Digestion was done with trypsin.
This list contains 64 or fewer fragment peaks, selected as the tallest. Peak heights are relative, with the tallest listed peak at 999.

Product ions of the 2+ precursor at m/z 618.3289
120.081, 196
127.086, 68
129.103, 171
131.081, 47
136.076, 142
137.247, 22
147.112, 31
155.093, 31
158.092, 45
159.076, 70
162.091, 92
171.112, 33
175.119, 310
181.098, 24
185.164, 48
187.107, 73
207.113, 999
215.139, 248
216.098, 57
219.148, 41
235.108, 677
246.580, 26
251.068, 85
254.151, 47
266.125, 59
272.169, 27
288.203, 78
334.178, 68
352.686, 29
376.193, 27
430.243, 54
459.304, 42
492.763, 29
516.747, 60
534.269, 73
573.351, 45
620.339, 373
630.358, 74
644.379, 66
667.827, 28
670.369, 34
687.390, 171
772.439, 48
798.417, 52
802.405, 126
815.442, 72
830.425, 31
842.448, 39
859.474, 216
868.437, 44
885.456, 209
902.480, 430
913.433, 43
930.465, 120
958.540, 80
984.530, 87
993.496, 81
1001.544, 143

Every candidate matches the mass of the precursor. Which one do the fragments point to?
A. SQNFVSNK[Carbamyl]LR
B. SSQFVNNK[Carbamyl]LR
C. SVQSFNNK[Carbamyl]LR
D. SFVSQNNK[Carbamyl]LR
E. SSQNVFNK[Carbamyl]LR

SFVSQNNK[Carbamyl]LR, listed as D. The matched b and y ions number 5 for A, 5 for B, 6 for C, 10 for D and 4 for E.

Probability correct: 90%
Peak labels:
mz,ion
120.081,F immonium
158.092,y1-NH3
175.119,y1
187.107,internal-VS
207.113,a2
216.098,internal-SQ
235.108,b2
288.203,y2
334.178,b3
459.304,y3
492.763,y8-NH3++
573.351,y4
670.369,y5-NH3
687.390,y5
798.417,y6-NH3
815.442,y6
885.456,y7-NH3
902.480,y7
984.530,y8-NH3
1001.544,y8